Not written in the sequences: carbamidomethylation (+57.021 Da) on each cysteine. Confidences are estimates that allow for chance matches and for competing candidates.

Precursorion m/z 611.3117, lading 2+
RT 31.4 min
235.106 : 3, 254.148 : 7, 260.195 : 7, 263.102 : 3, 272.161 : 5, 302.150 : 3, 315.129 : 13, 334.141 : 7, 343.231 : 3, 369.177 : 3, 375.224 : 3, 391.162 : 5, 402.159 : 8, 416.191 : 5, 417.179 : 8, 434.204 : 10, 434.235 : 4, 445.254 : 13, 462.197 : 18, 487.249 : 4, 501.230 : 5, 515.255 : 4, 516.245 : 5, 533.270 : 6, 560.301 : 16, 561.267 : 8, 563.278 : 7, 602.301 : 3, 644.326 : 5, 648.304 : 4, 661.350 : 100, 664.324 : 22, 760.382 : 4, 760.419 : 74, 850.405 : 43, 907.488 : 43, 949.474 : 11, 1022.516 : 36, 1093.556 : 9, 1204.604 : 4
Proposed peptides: {"GAADFVTNADIK": 0.99}
Error: +4.2 ppm
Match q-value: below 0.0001
Protein's organism: Caulobacter vibrioides
Peak annotations: y_6 at 661.35 | y_7 at 760.42 | y_8 at 907.49 | y_9 at 1022.52 | b_5 at 462.20 | y_5 at 560.30 | b_4 at 315.13 | a_5 at 434.20 | y_10 at 1093.56 | b_6 at 561.27 | int TNAD at 402.16 | y_2 at 260.20 | int ADF at 334.14 | a_6 at 533.27 | y_6-NH3 at 644.33 | parent-H2O(2+) at 602.30 | int DF-CO at 235.11 | y_3 at 375.22 | int DF at 263.10
Probably co-isolated: ASLVWTESTAR [z=2] - b_3 at 272.16 | y_4 at 434.24 | y_5 at 563.28 | y_6 at 664.32 | y_7 at 850.41 | y_8 at 949.47

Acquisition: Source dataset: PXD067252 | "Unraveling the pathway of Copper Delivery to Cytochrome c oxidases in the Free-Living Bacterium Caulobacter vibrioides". The biological source of the sample is Caulobacter vibrioides NA1000. Recorded for this sample: strain: NA1000; material: whole cells. Peptides were generated by digestion with trypsin. Mass spectrometer: timsTOF Pro.